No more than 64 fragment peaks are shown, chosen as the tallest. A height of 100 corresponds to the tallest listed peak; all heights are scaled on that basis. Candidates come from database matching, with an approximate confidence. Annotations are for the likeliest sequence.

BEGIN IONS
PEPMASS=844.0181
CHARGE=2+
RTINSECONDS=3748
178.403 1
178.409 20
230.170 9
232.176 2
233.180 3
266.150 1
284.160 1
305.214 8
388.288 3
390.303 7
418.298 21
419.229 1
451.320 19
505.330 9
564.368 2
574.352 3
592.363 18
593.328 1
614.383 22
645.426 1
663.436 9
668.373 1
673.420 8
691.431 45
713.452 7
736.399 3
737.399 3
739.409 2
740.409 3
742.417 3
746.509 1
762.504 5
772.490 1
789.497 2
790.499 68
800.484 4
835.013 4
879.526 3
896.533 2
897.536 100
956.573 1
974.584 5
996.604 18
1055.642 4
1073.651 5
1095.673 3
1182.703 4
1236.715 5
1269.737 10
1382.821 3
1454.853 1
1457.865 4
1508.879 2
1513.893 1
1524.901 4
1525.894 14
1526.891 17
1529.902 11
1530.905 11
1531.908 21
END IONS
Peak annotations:
- 266.150: int. VPS-H2O
- 284.160: int. VPS
- 305.214: whole tag
- 390.303: a1
- 418.298: b1
- 451.320: y1
- 505.330: b2
- 564.368: a3
- 574.352: b3-H2O
- 592.363: b3
- 614.383: y2
- 663.436: a4
- 673.420: b4-H2O
- 691.431: b4
- 713.452: y3
- 762.504: a5
- 772.490: b5-H2O
- 790.499: b5
- 800.484: y4
- 835.013: prec-H2O^2
- 879.526: y5-H2O
- 897.536: y5
- 956.573: b7-H2O
- 974.584: b7
- 996.604: y6
- 1055.642: b8-H2O
- 1073.651: b8
- 1095.673: y7
- 1182.703: y8
- 1236.715: b9
- 1269.737: y9
Peptide call: (tmtpro)-LSSVVPSVYK(tmtpro) (confident)
Modified residues: a TMTpro tag on the N-terminus and a TMTpro tag on K10; Calculated mass: 1686.0213 Da; Precursor error: +0.2 ppm; Backbone bonds with an ion: 9 of 9; Protein's organism: Homo sapiens; Measured neutral mass: 1686.022 Da

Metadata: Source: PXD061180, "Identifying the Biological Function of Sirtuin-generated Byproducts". The sample was taken from Homo sapiens. Sample conditions: strain: HCT116; material: cell lysate; extract: soluble fraction after 48-58 °C heat gradient; multiplexed treatments: water control, O-acetyl-ADP-ribose, ADP-ribose, nicotinamide, NAD, AMP (1 mM each). Digested with trypsin. Acquired on Orbitrap Fusion Lumos with HCD.